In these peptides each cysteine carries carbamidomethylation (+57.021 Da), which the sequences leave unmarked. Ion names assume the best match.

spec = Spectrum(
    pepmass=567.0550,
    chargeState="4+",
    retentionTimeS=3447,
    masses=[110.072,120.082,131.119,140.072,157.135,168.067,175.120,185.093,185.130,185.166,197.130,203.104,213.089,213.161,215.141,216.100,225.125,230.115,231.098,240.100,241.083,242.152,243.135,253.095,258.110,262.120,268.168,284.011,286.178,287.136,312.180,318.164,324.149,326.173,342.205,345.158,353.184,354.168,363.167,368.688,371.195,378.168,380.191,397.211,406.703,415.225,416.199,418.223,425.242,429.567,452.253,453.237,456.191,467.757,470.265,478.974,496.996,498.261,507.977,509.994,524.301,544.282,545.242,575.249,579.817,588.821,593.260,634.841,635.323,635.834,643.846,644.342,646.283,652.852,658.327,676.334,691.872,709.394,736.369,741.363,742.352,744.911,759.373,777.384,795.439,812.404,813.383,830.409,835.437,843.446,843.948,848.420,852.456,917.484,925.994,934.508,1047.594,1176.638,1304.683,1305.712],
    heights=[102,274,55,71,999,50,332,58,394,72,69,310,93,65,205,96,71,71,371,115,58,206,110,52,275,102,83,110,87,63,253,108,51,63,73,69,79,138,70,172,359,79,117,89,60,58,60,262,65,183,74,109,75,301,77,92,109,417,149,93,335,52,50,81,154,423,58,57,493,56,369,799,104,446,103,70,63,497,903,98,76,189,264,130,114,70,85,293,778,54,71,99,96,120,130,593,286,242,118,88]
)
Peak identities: 175.120 [y1 +R], 312.180 [y2 +H], 498.261 [y3 +W], 635.323 [y4 +H], 318.164 [y4²⁺], 736.369 [y5 +T], 368.688 [y5²⁺], 835.437 [y6 +V], 418.223 [y6²⁺], 934.508 [y7 +V], 467.757 [y7²⁺], 1047.594 [y8 +I], 524.301 [y8²⁺], 1176.638 [y9 +E], 588.821 [y9²⁺], 1304.683 [y10 +Q], 652.852 [y10²⁺], 709.394 [y11²⁺ +I], 744.911 [y12²⁺ +A], 795.439 [y13²⁺ +T], 852.456 [y14²⁺ +N], 925.994 [y15²⁺ +F], 185.130 [b2 +AL], 286.178 [b3 +T], 415.225 [b4 +E], 676.334 [b6 +FN], 777.384 [b7 +T], 848.420 [b8 +A], 917.484 [y7-NH3], 579.817 [y9-H2O²⁺], 643.846 [y10-H2O²⁺], 644.342 [y10-NH3²⁺], 843.446 [y14-H2O²⁺], 843.948 [y14-NH3²⁺], 268.168 [b3-H2O], 397.211 [b4-H2O], 544.282 [b5-H2O], 658.327 [b6-H2O], 759.373 [b7-H2O], 830.409 [b8-H2O], 157.135 [a2], 185.166 [int IV-CO], 197.130 [int LT-H2O], 203.104 [int TE-CO], 213.089 [int TE-H2O], 213.161 [int IV], 215.141 [int LT], 216.100 [int NT], 225.125 [int EI-H2O], 230.115 [int QE-CO], 231.098 [int TE], 240.100 [int QE-H2O], 242.152 [int IQ], 243.135 [int EI], 258.110 [int QE], 262.120 [int FN], 287.136 [int NTA], 324.149 [int HW], 342.205 [int EIV], 345.158 [int FNT-H2O], 353.184 [int IQE-H2O], 363.167 [int FNT], 371.195 [int IQE], 378.168 [int TEF], 470.265 [int QEIV], 110.072 [immonium H], 120.082 [immonium F]
Proposed sequence: ALTEFNTAIQEIVVTHWHR (prob. 0.99)
PTMs: none; Molecular formula: C103H157N29O29; Monoisotopic mass: 2264.1702 Da; Mass error: +9.1 ppm; Share of listed intensity explained: 85%; Cleavages seen: 17 of 18; Protein: Endoribonuclease LACTB2 (LACTB2, Q53H82); Position in protein: 62-80; Neutral mass: 2264.191 Da; Order not shown by the fragments: A1-L2

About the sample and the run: The sample was prepared from Homo sapiens. The experiment used HCD for fragmentation.